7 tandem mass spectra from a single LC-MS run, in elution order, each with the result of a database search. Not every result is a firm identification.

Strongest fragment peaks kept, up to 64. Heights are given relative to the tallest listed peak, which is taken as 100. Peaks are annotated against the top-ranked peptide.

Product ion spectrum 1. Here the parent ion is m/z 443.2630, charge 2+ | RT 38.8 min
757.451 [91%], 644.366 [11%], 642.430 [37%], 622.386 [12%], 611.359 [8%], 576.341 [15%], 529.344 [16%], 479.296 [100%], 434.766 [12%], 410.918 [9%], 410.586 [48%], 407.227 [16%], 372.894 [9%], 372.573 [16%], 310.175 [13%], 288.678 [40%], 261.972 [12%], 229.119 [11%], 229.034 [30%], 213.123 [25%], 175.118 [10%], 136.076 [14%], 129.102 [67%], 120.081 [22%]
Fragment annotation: 213.123 -> y2, 310.175 -> y3, 407.227 -> y4, 479.296 -> b5, 288.678 -> b6++
Candidates, best first:
#1 KGPPVPPPP | fairly high
Molecular formula: C43H68N10O10
Share of listed intensity explained: 30%
Protein: Myc box-dependent-interacting protein 1 (BIN1, O00499)

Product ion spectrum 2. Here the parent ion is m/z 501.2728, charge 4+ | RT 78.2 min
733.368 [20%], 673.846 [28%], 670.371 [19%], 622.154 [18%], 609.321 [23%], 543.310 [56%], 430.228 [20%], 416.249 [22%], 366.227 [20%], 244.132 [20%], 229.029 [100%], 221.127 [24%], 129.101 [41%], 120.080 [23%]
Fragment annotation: 733.368 -> y6, 609.321 -> y10++, 673.846 -> y11++, 430.228 -> b4, 543.310 -> b5
Candidates, best first:
#1 KVDSLLENLEKIEKEQS | fairly high
Molecular formula: C86H148N22O32
Share of listed intensity explained: 34%

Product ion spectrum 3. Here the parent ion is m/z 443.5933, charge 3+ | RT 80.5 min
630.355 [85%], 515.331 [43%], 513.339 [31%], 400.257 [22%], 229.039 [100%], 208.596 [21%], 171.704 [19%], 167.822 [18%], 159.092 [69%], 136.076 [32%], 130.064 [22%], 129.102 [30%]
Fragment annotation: 515.331 -> y4, 630.355 -> y5, 400.257 -> b4, 513.339 -> b5, 159.092 -> W immonium
Candidates, best first:
#1 KTVALWDLRNL | fairly high
Molecular formula: C61H101N17O16
Share of listed intensity explained: 51%

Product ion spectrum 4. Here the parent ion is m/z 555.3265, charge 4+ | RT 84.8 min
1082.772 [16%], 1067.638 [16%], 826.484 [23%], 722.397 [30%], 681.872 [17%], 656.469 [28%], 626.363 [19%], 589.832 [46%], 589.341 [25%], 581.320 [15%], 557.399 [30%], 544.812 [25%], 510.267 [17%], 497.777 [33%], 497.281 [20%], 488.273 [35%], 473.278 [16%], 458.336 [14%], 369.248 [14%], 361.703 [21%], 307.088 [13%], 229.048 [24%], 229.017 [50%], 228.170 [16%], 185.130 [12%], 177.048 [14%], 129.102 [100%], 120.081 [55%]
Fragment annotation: 458.336 -> y4, 557.399 -> y5, 656.469 -> y6, 722.397 -> b7, 361.703 -> b7++, 497.281 -> b10++, 589.341 -> b12++, 488.273 -> b10-H2O++, 544.812 -> b11-H2O++
Candidates, best first:
#1 KGNTALHIASLAGQAEVVKVLV | fairly high
Molecular formula: C99H172N28O29
Share of listed intensity explained: 31%

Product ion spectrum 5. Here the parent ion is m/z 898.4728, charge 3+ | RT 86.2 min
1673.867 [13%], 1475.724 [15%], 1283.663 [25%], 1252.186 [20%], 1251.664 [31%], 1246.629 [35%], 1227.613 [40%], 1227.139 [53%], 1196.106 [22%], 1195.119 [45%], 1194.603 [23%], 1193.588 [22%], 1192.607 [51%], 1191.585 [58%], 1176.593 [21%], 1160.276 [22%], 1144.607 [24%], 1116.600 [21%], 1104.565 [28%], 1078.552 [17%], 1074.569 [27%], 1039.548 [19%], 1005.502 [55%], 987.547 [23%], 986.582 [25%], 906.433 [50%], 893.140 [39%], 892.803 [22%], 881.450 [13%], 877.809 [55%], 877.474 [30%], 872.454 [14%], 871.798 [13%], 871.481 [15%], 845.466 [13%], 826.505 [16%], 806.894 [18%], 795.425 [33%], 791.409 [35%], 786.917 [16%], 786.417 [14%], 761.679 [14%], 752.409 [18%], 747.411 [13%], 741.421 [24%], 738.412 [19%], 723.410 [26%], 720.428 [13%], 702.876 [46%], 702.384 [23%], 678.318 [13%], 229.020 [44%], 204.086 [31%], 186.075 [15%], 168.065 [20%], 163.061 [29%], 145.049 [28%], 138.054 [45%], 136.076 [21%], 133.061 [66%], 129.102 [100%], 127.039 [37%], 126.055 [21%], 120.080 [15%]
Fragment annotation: 678.318 -> y5, 791.409 -> y6, 906.433 -> y7, 1005.502 -> y8, 1104.565 -> y9, 1191.585 -> y10, 1475.724 -> y13, 1673.867 -> y15, 702.384 -> b13++, 795.425 -> b15++, 786.417 -> b15-H2O++, 786.917 -> b15-NH3++, 892.803 -> parent-NH3+++, 120.080 -> F immonium, 893.140 -> parent-NH3+++ iso1
Candidates, best first:
#1 KLTGM(+15.99)AFRVPTANVSVVDLTC(+57.02)RLE | fairly high
Molecular formula: C116H197N33O36S2
Share of listed intensity explained: 24%
Protein: Glyceraldehyde-3-phosphate dehydrogenase (GAPDH, P04406)

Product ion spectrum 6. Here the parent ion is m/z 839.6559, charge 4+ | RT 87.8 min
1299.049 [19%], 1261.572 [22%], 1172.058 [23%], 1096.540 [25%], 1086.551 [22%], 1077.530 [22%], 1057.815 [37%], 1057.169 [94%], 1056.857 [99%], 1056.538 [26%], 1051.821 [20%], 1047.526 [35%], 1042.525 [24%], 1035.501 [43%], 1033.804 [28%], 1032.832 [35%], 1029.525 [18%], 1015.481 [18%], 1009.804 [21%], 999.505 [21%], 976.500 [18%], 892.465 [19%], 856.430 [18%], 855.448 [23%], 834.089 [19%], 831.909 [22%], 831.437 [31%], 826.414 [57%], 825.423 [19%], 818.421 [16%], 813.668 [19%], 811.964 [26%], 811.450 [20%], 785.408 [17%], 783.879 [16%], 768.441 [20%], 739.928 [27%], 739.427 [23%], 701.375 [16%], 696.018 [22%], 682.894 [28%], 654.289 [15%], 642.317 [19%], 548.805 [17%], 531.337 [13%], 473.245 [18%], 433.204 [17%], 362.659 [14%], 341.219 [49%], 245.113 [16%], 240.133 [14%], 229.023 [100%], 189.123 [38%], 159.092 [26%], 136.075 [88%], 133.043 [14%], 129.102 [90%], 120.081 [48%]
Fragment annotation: 189.123 -> y2, 826.414 -> b7, 682.894 -> b12++, 739.427 -> b13++, 811.450 -> b15++, 1042.525 -> b19++, 1032.832 -> b28+++, 240.133 -> b2-H2O, 1077.530 -> b20-NH3++, 341.219 -> internal GLIG, 133.043 -> C(cam) immonium, 136.075 -> Y immonium, 159.092 -> W immonium, 739.928 -> b13++ iso1
Candidates, best first:
#1 KEGWPLDIRVGLIGSC(+57.02)TNSSYEDM(+15.99)GRSAAVA | low

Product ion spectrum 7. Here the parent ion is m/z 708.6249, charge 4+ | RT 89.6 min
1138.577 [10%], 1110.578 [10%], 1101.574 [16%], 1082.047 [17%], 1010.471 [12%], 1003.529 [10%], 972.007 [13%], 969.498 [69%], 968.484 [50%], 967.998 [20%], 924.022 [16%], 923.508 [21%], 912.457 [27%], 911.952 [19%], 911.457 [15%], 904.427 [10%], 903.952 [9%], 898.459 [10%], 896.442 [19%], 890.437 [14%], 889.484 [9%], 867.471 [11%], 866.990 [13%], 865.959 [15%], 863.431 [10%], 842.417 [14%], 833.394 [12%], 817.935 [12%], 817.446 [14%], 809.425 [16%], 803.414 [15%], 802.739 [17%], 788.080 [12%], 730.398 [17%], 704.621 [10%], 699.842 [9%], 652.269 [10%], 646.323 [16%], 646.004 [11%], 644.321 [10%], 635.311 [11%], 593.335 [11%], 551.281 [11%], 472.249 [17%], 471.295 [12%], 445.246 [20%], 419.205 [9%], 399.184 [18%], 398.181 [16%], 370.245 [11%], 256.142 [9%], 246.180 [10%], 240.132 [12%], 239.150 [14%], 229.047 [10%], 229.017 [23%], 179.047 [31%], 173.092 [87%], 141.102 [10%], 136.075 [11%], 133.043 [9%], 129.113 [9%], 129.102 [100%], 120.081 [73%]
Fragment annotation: 246.180 -> y2, 471.295 -> y4, 889.484 -> y7, 445.246 -> y7++, 1101.574 -> y9, 551.281 -> y9++, 1082.047 -> y19++, 1138.577 -> y20++, 370.245 -> b3, 730.398 -> b12++, 809.425 -> b14++, 865.959 -> b15++, 972.007 -> b17++, 239.150 -> b2-H2O, 240.132 -> b2-NH3, 120.081 -> b2-H2O++, 419.205 -> internal DFR, 129.113 -> R immonium
Candidates, best first:
#1 KQIWLGLFDDRSSAIPDFRDPQKV | fairly high
Molecular formula: C129H199N35O37
Share of listed intensity explained: 25%
Protein: Arf-GAP domain and FG repeat-containing protein 1 (AGFG1, P52594)
Further peaks fit a co-eluting peptide: KSGTASVVC(+57.02)LLNNFYPREA (3+), giving 472.249 -> y4, 635.311 -> y5, 890.437 -> b9, 1003.529 -> b10, 1010.471 -> y8

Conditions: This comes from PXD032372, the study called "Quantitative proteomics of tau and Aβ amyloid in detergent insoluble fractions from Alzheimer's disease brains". Sample species: Homo sapiens. The digesting enzyme was Lys-N. Which instrument and fragmentation? Orbitrap Eclipse and HCD.